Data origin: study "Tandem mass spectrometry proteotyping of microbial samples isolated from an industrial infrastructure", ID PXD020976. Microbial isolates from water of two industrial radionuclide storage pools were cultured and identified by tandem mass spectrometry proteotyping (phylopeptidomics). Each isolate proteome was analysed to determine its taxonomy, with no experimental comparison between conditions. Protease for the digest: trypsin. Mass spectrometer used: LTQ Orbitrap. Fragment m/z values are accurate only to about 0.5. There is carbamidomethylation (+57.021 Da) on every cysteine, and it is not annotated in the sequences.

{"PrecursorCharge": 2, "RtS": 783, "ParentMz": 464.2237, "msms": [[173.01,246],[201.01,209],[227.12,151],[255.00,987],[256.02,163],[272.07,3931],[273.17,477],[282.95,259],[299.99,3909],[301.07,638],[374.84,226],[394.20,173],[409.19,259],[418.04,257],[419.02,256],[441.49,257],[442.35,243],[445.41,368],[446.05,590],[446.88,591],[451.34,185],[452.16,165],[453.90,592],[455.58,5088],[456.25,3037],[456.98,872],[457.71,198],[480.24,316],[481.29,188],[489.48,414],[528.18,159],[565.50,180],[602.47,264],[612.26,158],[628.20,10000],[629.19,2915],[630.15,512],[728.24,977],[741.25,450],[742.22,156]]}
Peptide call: WIYACSK
Assignment confidence: more likely than not
Measured neutral mass: 926.433 Da
Peaks accounted for: a2 (272.07), b2 (299.99), y5 (628.20), y5 iso1 (629.19), y6 (741.25), y6 iso1 (742.22)